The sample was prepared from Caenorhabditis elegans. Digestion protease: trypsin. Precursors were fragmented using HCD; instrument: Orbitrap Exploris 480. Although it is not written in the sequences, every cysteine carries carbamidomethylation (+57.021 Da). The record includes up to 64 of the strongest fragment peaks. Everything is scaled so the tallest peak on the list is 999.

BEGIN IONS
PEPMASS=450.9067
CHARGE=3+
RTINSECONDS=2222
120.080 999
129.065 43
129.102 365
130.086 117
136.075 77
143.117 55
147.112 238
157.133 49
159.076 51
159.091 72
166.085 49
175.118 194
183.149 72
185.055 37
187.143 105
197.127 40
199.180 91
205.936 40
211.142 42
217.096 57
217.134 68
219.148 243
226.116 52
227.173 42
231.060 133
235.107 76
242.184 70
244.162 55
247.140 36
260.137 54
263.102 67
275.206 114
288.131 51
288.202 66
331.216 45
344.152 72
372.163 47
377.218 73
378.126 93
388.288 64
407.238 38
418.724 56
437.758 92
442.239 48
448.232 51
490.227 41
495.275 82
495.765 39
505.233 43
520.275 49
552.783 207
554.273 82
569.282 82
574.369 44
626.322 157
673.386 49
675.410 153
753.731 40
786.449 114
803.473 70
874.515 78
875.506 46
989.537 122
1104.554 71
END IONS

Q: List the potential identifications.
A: VFDDAQTWLKK (prob. 99%)

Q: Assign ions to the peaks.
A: {"120.080": "imm F", "129.102": "y1-18", "130.086": "y1-17", "147.112": "y1", "159.091": "imm W", "219.148": "a2", "231.060": "int DD", "235.107": "int FD-28", "242.184": "int LK", "247.140": "b2", "260.137": "int TW-28", "263.102": "int FD", "275.206": "y2", "288.131": "int TW", "344.152": "b3-18", "378.126": "int FDD", "388.288": "y3", "437.758": "y7(2+)", "495.275": "y8(2+)", "552.783": "y9(2+)", "574.369": "y4", "626.322": "y10(2+)", "675.410": "y5", "786.449": "y6-17", "803.473": "y6", "874.515": "y7", "989.537": "y8", "1104.554": "y9"}

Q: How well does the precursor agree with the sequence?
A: By calculation the m/z is 450.9066, which means an error of +0.2 ppm.

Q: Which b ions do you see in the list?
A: b2.